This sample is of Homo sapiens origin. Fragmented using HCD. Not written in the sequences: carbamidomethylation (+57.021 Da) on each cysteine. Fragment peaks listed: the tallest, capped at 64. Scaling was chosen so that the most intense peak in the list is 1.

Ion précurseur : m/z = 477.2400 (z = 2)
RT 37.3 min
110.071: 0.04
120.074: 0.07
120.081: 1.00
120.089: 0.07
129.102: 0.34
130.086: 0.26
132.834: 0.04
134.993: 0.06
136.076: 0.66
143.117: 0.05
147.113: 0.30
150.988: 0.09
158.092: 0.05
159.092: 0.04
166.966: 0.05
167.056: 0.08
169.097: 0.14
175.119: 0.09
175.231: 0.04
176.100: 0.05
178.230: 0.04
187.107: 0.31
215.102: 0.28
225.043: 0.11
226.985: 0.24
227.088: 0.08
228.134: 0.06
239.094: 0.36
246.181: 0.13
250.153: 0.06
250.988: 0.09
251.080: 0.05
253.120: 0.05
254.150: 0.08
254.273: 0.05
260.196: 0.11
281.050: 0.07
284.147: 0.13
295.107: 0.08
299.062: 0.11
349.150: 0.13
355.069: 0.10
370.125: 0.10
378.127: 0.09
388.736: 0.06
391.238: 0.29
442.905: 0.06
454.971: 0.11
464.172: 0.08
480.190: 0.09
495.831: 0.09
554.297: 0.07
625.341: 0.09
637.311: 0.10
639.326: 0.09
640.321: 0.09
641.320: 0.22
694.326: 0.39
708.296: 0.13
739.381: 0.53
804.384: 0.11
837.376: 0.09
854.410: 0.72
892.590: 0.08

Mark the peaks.
854.410 (y7) | 136.076 (imm(Y)) | 739.381 (y6) | 129.102 (y1-H2O) | 187.107 (a2) | 147.113 (y1) | 391.238 (y3) | 215.102 (b2) | 130.086 (y1-NH3) | 349.150 (internal NAY) | 260.196 (y2) | 625.341 (y5) | 837.376 (y7-NH3) | 480.190 (internal NAYM) | 554.297 (y4)

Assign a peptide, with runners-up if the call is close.
VDNAYMIK
Certainty: 0.99